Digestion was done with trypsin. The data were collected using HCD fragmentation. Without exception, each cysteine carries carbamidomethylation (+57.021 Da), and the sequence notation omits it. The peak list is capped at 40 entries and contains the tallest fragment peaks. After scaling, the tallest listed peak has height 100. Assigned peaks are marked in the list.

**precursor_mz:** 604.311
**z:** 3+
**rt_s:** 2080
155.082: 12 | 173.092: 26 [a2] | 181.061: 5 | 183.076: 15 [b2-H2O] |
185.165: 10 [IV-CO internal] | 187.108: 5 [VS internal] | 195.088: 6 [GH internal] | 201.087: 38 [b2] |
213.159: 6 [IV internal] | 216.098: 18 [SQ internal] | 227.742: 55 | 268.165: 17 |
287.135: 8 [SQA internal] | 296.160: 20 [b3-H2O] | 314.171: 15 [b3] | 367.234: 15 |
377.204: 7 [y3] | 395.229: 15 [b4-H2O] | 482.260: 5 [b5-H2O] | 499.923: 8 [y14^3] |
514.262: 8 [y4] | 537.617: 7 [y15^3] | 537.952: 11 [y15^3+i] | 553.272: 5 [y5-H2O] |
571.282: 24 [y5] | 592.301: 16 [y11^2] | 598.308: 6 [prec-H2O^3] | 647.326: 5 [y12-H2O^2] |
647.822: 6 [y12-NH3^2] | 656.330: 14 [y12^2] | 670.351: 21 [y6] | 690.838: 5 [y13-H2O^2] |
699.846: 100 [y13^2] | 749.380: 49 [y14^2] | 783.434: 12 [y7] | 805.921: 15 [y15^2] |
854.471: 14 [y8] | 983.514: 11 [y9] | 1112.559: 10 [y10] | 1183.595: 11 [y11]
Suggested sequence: EAIVSQAEEAIVGHTEK
Probability: 99%
Runners-up: nothing close
Formula: C77H127N21O29
Share of listed intensity explained: 84%
Observed mass: 1809.911 Da
Order not shown by the fragments: E1-A2, T15-K17